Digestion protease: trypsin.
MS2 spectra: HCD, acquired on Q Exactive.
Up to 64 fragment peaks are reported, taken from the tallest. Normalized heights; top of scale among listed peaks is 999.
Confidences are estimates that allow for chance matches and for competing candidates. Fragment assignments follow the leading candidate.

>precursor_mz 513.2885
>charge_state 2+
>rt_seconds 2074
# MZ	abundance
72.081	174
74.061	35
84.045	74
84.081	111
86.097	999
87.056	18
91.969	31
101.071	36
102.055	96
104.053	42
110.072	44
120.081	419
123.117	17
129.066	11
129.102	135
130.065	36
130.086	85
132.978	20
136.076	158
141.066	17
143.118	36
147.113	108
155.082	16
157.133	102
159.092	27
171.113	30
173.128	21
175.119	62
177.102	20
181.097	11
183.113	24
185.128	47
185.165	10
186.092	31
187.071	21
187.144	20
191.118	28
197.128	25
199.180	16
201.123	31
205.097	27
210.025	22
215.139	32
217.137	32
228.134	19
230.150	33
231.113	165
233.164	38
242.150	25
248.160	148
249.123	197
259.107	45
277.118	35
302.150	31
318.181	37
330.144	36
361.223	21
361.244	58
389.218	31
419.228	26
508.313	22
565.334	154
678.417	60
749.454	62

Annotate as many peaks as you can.
147.113 [y1]; 248.160 [y2]; 361.244 [y3]; 508.313 [y4]; 565.334 [y5]; 678.417 [y6]; 749.454 [y7]; 277.118 [b2]; 129.102 [y1-H2O]; 130.086 [y1-NH3]; 230.150 [y2-H2O]; 259.107 [b2-H2O]; 330.144 [b3-H2O]; 102.055 [a1]; 249.123 [a2]; 143.118 [internal LG-CO]; 157.133 [internal AL-CO]; 171.113 [internal LG]; 177.102 [internal GF-CO]; 185.128 [internal AL]; 187.144 [internal IT-CO]; 197.128 [internal IT-H2O]; 205.097 [internal GF]; 215.139 [internal IT]; 242.150 [internal ALG]; 318.181 [internal LGF]; 389.218 [internal FALG]; 419.228 [internal GFIT]; 74.061 [immonium T]; 84.045 [immonium E-H2O]; 84.081 [immonium K-NH3]; 86.097 [immonium L/I]; 120.081 [immonium F]

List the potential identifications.
1. EFALGFITK [99%]

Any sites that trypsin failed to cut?
No missed cleavages.

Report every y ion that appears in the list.
y1, y2, y3, y4, y5, y6 and y7.

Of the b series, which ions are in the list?
b2.

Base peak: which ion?
m/z: 86.097 | Ion: immonium L/I | Description: the immonium ion of leucine or isoleucine